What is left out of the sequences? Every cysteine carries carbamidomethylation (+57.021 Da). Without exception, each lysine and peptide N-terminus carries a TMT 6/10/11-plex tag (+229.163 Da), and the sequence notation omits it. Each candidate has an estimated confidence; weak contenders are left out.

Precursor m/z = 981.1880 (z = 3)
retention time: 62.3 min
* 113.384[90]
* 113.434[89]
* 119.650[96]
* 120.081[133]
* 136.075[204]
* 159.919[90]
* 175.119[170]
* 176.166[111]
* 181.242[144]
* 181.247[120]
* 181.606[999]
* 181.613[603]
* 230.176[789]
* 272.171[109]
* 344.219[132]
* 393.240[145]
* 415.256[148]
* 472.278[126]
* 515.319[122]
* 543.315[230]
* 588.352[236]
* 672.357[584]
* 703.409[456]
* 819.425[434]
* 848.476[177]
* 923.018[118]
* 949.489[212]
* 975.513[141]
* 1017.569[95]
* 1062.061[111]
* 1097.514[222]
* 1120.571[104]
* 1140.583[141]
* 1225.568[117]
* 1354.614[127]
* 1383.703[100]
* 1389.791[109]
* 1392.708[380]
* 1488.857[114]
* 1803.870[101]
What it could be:
  NAGAEFYDQEVVVDKDQLVTSR | almost certain, 99%
Modifications: only the fixed ones
Protein match: Protein/nucleic acid deglycase 2 (yhbO, P45470)
Location: 133-154
Order not shown by the fragments: Y7-D8, V13-D14, K15-D16, Q17-S21
Explained peaks:
120.081	immonium F
136.075	immonium Y
175.119	y1
344.219	b1
415.256	b2
472.278	b3
515.319	a4
543.315	b4
588.352	y8^2
672.357	b5
703.409	y6
819.425	b6
923.018	y14^2
975.513	p-NH3^3
1062.061	y16^2
1097.514	b8
1225.568	b9
1354.614	b10
1389.791	y10
1488.857	y11

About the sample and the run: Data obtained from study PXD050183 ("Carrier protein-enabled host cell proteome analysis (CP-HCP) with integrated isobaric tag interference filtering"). Sample from Escherichia coli. The sample: strain: DH5-alpha; material: cell lysate digest; medium: LB broth. The digest was prepared with trypsin. Which instrument and fragmentation? Orbitrap Fusion and HCD.